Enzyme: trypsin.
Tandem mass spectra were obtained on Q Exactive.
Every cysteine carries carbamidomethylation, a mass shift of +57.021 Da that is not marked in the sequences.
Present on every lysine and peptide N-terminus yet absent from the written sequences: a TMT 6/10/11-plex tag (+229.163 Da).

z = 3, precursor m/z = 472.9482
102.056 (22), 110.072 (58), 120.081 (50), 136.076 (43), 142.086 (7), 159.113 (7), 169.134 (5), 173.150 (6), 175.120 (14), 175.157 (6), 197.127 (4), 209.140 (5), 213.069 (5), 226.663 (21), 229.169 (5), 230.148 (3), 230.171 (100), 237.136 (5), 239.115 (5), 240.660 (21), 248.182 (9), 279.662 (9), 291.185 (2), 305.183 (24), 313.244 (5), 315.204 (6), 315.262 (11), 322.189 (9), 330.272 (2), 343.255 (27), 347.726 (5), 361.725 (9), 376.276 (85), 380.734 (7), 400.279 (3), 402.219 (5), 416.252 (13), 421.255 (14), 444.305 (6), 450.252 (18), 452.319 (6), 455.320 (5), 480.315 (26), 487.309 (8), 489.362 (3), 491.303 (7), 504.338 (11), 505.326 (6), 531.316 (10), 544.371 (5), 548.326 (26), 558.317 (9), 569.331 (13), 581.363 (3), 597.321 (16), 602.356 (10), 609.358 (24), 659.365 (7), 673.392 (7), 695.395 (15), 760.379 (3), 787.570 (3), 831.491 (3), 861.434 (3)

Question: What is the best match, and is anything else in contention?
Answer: LHELFGDK (confidence 99%)

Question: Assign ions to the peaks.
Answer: 102.056 -> imm. E; 110.072 -> imm. H; 120.081 -> imm. F; 230.171 -> cleaved tag; 240.660 -> b2^2; 305.183 -> b3^2; 315.262 -> a1; 343.255 -> b1; 361.725 -> b4^2; 376.276 -> y1; 452.319 -> a2; 480.315 -> b2; 491.303 -> y2; 548.326 -> y3; 581.363 -> a3; 609.358 -> b3; 695.395 -> y4

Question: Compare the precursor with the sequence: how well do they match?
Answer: m/z (calc) = 472.9466; error = +3.5 ppm.

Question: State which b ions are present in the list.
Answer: b1, b2, b3 and b4.